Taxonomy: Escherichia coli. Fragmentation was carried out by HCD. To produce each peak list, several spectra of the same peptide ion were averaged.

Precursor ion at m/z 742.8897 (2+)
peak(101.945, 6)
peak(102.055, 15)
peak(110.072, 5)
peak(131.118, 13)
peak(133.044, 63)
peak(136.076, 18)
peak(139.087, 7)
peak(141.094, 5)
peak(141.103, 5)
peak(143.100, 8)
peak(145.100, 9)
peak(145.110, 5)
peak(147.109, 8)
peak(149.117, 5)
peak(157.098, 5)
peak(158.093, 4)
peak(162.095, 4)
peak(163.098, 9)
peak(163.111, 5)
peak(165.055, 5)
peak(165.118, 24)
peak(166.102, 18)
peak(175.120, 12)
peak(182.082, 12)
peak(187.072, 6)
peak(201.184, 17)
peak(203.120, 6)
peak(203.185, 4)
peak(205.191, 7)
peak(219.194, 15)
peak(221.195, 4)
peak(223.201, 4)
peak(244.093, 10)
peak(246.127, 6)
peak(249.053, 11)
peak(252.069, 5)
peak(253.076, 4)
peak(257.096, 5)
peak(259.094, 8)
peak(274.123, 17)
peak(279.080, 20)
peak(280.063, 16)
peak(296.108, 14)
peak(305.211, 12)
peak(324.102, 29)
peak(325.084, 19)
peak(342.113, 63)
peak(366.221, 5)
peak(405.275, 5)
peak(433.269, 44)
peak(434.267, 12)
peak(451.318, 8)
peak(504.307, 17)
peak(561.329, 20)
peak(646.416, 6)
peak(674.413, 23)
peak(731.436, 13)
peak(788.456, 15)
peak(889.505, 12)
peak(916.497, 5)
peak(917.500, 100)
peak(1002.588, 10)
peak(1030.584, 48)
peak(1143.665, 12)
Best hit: (itraq8)-QAGLGGEIIC(cam)Y (prob. 0.99)
Modifications: an iTRAQ 8-plex tag on the N-terminus and carbamidomethylation on C10
Formula: C58[13C]7H105N16[15N]O20S
Monoisotopic mass: 1483.7648 Da
Order not shown by the fragments: none
Labelled peaks: 102.06 immonium E, 133.04 immonium C(cam), 136.08 immonium Y, 182.08 y1+, 187.07 internal-GE, 244.09 internal-GGE, 246.13 internal-IC(cam)-CO, 274.12 internal-IC(cam), 305.21 tag ion, 324.10 y2-H2O+, 342.11 y2+, 405.28 a1+, 433.27 b1+, 434.27 b1+ isotope, 504.31 b2+, 561.33 b3+, 646.42 a4+, 674.41 b4+, 731.44 b5+, 788.46 b6+, 889.51 a7+, 917.50 b7+, 1002.59 a8+, 1030.58 b8+, 1143.67 b9+